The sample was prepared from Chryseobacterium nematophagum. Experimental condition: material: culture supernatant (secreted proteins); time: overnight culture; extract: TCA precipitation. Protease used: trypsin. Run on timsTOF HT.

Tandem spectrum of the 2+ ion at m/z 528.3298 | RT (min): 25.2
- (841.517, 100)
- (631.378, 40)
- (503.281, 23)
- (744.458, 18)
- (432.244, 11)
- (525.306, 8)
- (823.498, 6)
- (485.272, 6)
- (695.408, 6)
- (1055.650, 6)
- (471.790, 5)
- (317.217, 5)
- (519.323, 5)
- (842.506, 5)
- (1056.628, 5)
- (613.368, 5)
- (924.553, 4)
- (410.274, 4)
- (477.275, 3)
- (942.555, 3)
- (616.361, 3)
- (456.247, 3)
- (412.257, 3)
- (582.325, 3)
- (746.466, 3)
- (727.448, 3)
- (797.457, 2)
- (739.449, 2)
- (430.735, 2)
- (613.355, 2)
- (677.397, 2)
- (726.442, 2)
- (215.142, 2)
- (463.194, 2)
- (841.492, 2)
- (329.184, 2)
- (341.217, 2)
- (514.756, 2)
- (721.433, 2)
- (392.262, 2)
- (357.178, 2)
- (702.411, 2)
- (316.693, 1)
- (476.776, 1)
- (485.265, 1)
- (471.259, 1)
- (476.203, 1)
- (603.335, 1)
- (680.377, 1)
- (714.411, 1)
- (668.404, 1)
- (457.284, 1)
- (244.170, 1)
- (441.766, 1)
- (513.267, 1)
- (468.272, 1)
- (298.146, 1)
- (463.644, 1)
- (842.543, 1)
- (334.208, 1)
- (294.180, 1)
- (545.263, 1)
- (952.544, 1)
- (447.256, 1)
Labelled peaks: y8 = 841.517 | y6 = 631.378 | y5 = 503.281 | y7 = 744.458 | y4 = 432.244 | internal-PIKAN(+0.98) = 525.306 | precursor = 1055.650 | y9(2+) = 471.790 | y3 = 317.217 | precursor-H2O(2+) = 519.323 | y9-H2O = 924.553 | internal-PIKA = 410.274 | y9 = 942.555 | internal-PIKAN(+0.98)G = 582.325 | y7-NH3 = 727.448 | b7 = 739.449 | b2 = 215.142 | b7-H2O = 721.433 | internal-AN(+0.98)GI = 357.178 | b3-H2O = 294.180
First choice: LTPIKAN(+0.98)GIK [0.99]
PTMs: deamidation on N7
Elemental formula: C48H86N12O14
Theoretical neutral mass: 1054.6386 Da
Explained intensity: 71%
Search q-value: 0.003
Species: Chryseobacterium nematophagum
Order not shown by the fragments: G8-K10